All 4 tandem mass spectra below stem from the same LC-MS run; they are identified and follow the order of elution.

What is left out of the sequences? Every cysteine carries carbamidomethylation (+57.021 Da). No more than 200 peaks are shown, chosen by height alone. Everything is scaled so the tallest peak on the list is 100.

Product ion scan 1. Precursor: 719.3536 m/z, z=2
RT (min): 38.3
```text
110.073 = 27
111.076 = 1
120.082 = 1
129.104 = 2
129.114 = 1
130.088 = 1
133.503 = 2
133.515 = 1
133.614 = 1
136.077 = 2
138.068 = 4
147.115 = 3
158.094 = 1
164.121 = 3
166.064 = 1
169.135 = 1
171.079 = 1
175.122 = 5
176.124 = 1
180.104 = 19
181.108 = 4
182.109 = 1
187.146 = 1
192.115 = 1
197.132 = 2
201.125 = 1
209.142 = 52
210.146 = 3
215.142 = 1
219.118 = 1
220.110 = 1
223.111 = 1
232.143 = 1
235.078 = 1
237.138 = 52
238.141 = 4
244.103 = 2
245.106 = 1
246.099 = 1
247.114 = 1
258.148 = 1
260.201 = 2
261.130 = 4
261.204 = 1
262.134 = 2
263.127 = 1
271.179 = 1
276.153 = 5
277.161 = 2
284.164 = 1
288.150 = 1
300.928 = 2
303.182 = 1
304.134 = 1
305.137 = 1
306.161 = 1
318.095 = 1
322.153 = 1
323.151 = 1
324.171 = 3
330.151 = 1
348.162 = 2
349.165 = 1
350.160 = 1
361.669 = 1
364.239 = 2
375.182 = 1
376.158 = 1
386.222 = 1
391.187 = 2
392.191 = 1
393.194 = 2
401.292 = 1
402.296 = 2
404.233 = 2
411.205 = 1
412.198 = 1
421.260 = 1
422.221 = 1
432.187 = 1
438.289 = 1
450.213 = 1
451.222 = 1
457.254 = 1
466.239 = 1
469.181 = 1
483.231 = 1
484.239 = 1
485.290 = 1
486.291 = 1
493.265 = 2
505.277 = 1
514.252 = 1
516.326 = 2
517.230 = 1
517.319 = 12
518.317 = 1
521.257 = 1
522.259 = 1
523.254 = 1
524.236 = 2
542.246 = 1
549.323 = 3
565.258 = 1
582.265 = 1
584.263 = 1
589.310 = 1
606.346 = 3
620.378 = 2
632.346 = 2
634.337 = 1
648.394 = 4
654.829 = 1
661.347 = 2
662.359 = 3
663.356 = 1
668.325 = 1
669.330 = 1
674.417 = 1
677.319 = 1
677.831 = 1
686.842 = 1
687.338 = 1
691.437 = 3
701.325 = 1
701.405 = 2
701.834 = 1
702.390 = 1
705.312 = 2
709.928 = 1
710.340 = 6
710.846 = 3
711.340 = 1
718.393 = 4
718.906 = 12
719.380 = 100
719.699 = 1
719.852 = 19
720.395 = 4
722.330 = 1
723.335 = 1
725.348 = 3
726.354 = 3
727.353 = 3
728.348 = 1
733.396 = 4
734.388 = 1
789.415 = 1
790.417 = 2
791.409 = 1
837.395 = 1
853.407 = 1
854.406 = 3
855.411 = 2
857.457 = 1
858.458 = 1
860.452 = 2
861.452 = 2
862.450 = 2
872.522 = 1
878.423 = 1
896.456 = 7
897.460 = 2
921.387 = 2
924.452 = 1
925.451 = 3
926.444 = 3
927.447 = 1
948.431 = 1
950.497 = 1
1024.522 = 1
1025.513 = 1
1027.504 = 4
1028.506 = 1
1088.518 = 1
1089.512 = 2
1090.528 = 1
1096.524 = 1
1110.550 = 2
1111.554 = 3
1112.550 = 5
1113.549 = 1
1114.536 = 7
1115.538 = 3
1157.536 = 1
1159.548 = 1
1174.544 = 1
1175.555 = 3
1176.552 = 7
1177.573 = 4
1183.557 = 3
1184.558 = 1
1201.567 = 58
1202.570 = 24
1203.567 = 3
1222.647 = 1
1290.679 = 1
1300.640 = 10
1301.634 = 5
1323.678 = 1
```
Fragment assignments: y1 175.12 | y2 232.14 | y3 303.18 | y4 404.23 | y5 517.32 | y6 632.35 | y7 733.40 | y8 896.46 | y9 1027.50 | y9^2+ 514.25 | y10 1114.54 | y11 1201.57 | y12 1300.64 | b2 237.14 | b3 324.17 | b4 411.21 | b5 542.25 | b6 705.31 | b8 921.39 | y1-NH3 158.09 | y4-H2O 386.22 | y10-H2O 1096.52 | y11-H2O 1183.56 | b3-H2O 306.16 | b4-H2O 393.19 | b5-H2O 524.24 | a2 209.14 | a6 677.32 | int IT-CO 187.15 | int IT-H2O 197.13 | int IT 215.14 | int SSMY 469.18 | immonium H 110.07 | immonium R 129.11 | immonium Y 136.08 | immonium H isotope 111.08 | y1 isotope 176.12 | a2 isotope 210.15 | b2 isotope 238.14 | y5 isotope 518.32 | y8 isotope 897.46 | y9 isotope 1028.51 | y10 isotope 1115.54 | y11-H2O isotope 1184.56 | y11 isotope 1202.57 | y11 2nd isotope 1203.57 | y12 isotope 1301.63
Candidate peptides: {"HVSSMYTDITAGR": "99%"}
Modified residues: none; Intensity explained: 46%; Backbone bonds with an ion: 12 of 12; Observed mass: 1436.693 Da
Looks chimeric with: IM(+15.99)SYAQGFAQM(+15.99)R/2 at m/z 717.84, with b2 261.13 | b3 348.16 | y4 521.26 | b5 582.27 | y5 668.33 | y6 725.35 | y7 853.41 | y8 924.45 | y10 1174.54

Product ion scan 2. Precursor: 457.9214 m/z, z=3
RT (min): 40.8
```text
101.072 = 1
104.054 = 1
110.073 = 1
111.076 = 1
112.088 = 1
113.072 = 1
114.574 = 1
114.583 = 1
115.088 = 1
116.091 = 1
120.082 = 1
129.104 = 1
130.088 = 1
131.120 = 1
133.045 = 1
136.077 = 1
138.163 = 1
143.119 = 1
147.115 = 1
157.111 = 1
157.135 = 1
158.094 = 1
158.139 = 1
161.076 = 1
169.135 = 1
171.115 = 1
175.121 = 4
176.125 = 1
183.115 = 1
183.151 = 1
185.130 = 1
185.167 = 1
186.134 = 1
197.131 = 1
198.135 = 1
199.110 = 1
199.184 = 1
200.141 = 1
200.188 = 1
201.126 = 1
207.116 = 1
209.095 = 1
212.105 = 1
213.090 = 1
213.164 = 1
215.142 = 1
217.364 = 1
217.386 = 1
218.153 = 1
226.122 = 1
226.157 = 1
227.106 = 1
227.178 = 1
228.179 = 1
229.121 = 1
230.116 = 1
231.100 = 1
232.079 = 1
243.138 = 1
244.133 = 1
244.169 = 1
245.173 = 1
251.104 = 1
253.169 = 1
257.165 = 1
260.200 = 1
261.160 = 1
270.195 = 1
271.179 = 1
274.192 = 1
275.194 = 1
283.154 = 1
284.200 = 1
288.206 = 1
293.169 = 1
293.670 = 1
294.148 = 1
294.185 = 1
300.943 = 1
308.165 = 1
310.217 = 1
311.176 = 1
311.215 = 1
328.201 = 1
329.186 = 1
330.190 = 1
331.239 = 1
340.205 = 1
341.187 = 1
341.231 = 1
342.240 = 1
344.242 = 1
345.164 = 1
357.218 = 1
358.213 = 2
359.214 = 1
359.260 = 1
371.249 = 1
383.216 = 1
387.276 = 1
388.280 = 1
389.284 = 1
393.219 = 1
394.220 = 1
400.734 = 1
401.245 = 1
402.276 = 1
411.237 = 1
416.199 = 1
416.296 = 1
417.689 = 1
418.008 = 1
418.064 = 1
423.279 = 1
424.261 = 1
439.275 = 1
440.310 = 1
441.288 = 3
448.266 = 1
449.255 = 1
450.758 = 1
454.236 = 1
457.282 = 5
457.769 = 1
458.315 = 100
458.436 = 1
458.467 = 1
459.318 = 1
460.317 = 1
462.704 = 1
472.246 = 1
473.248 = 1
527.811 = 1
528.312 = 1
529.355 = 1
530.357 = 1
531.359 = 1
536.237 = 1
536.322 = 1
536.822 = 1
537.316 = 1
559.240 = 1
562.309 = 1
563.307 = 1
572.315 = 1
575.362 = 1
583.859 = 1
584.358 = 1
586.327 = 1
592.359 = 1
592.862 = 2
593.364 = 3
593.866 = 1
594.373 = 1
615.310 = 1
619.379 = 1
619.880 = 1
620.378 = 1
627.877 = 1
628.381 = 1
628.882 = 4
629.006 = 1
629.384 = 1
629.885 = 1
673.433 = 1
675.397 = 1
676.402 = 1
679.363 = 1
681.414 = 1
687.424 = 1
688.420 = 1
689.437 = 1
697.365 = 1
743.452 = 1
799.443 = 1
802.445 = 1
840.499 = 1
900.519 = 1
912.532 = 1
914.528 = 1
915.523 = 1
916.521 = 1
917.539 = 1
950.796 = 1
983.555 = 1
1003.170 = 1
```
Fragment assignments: y1 147.12 | y2 218.15 | y3 331.24 | y4 402.28 | y5 562.31 | y6 675.40 | y8^2+ 450.76 | y10^2+ 572.32 | b2 229.12 | b3 357.22 | b4 472.25 | b6 697.37 | y1-H2O 129.10 | y1-NH3 130.09 | y2-H2O 200.14 | b4-H2O 454.24 | a2 201.13 | immonium Q 101.07 | immonium C(cam) 133.05 | b4 isotope 473.25 | y5 isotope 563.31 | y6 isotope 676.40
Candidate peptides: {"DLKDPQICAIAK": "90%"}
Modified residues: only the fixed ones; Intensity explained: 4%; Backbone bonds with an ion: 9 of 11; Observed mass: 1370.742 Da

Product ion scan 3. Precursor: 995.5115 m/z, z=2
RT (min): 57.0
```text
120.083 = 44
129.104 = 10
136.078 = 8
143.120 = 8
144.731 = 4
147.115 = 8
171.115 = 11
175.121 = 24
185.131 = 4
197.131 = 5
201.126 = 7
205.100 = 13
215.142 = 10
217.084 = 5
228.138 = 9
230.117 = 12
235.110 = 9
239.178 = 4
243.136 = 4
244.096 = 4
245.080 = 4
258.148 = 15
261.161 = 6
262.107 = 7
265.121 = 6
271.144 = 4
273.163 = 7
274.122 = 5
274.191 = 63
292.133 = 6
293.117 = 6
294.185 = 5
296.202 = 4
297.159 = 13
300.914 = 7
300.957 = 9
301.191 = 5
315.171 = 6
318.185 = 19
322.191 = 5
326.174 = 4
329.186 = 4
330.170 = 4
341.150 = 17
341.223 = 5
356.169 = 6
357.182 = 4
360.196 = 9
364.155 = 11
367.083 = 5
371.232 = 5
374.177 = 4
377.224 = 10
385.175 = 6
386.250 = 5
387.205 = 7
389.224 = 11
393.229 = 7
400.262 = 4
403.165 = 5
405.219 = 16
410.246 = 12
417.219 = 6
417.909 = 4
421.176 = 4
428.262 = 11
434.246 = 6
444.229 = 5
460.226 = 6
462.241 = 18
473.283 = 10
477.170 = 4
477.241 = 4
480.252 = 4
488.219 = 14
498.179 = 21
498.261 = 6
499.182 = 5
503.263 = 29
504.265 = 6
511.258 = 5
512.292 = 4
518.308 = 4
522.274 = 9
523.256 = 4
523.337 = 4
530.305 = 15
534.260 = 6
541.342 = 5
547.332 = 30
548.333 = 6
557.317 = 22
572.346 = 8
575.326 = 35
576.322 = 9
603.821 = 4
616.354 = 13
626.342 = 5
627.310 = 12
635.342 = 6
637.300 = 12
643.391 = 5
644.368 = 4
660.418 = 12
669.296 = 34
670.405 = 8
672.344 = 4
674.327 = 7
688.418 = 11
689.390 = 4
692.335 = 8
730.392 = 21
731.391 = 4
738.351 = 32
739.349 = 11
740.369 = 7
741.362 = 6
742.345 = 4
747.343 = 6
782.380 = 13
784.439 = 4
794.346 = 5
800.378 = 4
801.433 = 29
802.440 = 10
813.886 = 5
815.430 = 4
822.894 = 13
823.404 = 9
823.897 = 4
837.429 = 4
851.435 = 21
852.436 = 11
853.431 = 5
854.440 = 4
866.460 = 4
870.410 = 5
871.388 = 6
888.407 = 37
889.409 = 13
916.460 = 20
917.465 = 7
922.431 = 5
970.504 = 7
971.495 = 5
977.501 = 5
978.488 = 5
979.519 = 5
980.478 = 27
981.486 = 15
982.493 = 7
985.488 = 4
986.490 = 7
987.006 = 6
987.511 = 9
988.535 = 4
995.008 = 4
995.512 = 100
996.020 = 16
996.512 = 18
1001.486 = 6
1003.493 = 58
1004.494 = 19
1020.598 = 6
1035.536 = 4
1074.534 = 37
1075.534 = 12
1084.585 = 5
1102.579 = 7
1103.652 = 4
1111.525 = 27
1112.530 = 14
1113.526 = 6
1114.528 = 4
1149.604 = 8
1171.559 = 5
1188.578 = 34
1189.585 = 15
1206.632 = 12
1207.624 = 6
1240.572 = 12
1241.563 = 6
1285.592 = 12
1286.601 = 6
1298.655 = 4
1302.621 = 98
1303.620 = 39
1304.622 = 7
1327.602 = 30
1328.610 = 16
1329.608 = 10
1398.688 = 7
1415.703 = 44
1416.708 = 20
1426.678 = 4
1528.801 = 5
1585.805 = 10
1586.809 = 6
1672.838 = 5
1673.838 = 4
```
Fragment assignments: y1 175.12 | y2 274.19 | y3 389.22 | y4 503.26 | y5 616.35 | y6 730.39 | y7 801.43 | y8 916.46 | y9 1003.49 | y10 1074.53 | y11 1188.58 | y12 1302.62 | y13 1415.70 | y14 1528.80 | y15 1585.81 | y16 1672.84 | b2 171.12 | b3 318.19 | b4 405.22 | b5 462.24 | b6 575.33 | b7 688.42 | y9-H2O 985.49 | y11-NH3 1171.56 | y12-NH3 1285.59 | y13-NH3 1398.69 | b4-H2O 387.21 | b5-H2O 444.23 | b6-H2O 557.32 | b7-H2O 670.41 | b8-H2O 784.44 | b10-NH3 970.50 | a2 143.12 | a4 377.22 | a5 434.25 | a6 547.33 | a7 660.42 | prec-NH3^2+ 987.01 | prec^2+ 995.51 | int IN 228.14 | int FS 235.11 | int SGL 258.15 | int FSG-H2O 274.12 | int FSG 292.13 | int LIN 341.22 | int SGLI 371.23 | immonium F 120.08 | y4 isotope 504.27 | a6 isotope 548.33 | y6 isotope 731.39 | y7 isotope 802.44 | y8 isotope 917.47 | prec-NH3^2+ isotope 987.51 | prec^2+ isotope 996.02 | y9 isotope 1004.49 | y10 isotope 1075.53 | y11 isotope 1189.59 | y12-NH3 isotope 1286.60 | y12 isotope 1303.62 | y12 2nd isotope 1304.62 | y13 isotope 1416.71 | y15 isotope 1586.81 | y16 isotope 1673.84
Candidate peptides: {"GLFSGLINNASDANINDVR": "90%"}
Modified residues: none; Intensity explained: 51%; Backbone bonds with an ion: 17 of 18; Observed mass: 1989.008 Da

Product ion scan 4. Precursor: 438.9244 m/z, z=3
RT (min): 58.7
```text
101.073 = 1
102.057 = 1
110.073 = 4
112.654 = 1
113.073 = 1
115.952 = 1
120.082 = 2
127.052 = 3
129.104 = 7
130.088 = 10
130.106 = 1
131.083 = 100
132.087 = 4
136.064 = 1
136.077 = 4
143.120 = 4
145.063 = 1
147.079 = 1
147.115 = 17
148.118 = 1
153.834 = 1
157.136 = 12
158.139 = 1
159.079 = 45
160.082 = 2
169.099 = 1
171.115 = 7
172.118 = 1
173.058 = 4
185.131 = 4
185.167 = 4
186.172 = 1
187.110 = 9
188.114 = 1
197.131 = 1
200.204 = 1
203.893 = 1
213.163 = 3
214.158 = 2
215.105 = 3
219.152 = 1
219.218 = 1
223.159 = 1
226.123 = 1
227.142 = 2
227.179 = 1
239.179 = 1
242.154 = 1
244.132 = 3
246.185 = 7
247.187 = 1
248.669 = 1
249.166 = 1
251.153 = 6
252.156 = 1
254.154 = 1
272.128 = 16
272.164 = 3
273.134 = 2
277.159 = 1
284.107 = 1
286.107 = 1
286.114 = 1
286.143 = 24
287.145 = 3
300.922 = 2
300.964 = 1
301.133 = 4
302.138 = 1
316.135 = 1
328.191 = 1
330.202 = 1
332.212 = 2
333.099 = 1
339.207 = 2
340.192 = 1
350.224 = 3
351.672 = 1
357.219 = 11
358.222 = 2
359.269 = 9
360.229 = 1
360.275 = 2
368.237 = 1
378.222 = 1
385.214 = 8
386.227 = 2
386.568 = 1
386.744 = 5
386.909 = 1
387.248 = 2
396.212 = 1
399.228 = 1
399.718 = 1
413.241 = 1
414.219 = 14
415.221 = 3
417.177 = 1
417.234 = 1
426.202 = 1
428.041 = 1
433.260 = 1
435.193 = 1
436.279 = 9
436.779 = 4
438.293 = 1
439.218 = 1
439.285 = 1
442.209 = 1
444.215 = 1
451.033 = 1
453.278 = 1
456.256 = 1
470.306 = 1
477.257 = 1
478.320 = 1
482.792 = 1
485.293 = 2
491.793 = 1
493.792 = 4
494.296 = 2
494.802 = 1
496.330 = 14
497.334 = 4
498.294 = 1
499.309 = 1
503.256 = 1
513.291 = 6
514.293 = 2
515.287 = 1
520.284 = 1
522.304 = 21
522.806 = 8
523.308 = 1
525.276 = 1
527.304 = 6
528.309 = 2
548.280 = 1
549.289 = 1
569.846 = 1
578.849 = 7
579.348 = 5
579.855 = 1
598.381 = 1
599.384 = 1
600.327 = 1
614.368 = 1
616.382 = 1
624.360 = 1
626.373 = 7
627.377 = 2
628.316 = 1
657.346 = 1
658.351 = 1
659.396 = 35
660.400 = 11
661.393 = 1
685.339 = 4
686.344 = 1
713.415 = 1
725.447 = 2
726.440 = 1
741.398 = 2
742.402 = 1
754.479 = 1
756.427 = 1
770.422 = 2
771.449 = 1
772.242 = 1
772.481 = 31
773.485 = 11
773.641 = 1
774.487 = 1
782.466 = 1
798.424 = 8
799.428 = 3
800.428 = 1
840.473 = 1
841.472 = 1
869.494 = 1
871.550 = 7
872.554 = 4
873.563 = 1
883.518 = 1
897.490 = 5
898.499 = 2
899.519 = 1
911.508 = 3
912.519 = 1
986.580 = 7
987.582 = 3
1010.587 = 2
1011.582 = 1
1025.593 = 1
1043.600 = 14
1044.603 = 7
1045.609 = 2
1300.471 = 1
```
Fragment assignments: y1 147.12 | y2 246.19 | y3 359.27 | y4 496.33 | y4^2+ 248.67 | y5 659.40 | y5^2+ 330.20 | y6 772.48 | y6^2+ 386.74 | y7 871.55 | y7^2+ 436.28 | y8 986.58 | y8^2+ 493.79 | y9 1043.60 | y9^2+ 522.30 | y10^2+ 578.85 | y11^2+ 614.37 | b2 159.08 | b3 272.16 | b5 444.22 | y1-H2O 129.10 | y1-NH3 130.09 | y4-H2O 478.32 | y9-H2O 1025.59 | y10-H2O^2+ 569.85 | b3-H2O 254.15 | b5-H2O 426.20 | b6-H2O 525.28 | a2 131.08 | int LG-CO 143.12 | int GD-CO 145.06 | int AL-CO 157.14 | int LG 171.12 | int GD 173.06 | int AL 185.13 | int VL-CO 185.17 | int DV-CO 187.11 | int VL 213.16 | int DV 215.11 | int HL-CO 223.16 | int ALG 242.15 | int HL 251.15 | int GDV 272.13 | int LY 277.16 | int LGD 286.14 | int YH 301.13 | int DVL 328.19 | int HLV 350.22 | int LGDV 385.21 | int LYH 414.22 | int VLYH 513.29 | int LYHL 527.30 | immonium H 110.07 | immonium Y 136.08 | y1-H2O isotope 130.11 | a2 isotope 132.09 | y1 isotope 148.12 | int AL-CO isotope 158.14 | b2 isotope 160.08 | int LG isotope 172.12 | int VL-CO isotope 186.17 | int DV-CO isotope 188.11 | y2 isotope 247.19 | int HL isotope 252.16 | int GDV isotope 273.13 | int LGD isotope 287.15 | int YH isotope 302.14 | y3 isotope 360.28 | y6^2+ isotope 387.25 | int LYH isotope 415.22 | y7^2+ isotope 436.78 | y8^2+ isotope 494.30 | y8^2+ 2nd isotope 494.80 | y4 isotope 497.33 | int VLYH isotope 514.29 | y9^2+ isotope 522.81 | y9^2+ 2nd isotope 523.31 | int LYHL isotope 528.31 | y10^2+ isotope 579.35 | y5 isotope 660.40 | y6 isotope 773.49 | y6 2nd isotope 774.49 | y7 isotope 872.55 | y7 2nd isotope 873.56 | y8 isotope 987.58 | y9 isotope 1044.60 | y9 2nd isotope 1045.61
Candidate peptides: {"SALGDVLYHLVK": "99%"}
Modified residues: none; Intensity explained: 81%; Backbone bonds with an ion: 11 of 11; Observed mass: 1313.751 Da

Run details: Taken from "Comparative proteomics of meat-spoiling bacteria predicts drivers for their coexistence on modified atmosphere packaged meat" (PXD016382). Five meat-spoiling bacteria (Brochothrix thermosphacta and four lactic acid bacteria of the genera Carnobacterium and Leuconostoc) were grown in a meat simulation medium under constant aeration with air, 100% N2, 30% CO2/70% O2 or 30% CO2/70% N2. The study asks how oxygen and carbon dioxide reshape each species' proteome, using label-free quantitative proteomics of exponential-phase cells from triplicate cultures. Recorded for this sample: material: bacterial cells; medium: meat simulation medium; time: exponential growth phase. The enzyme used for digestion was trypsin. Acquisition details: instrument Q Exactive HF-X, fragmentation HCD.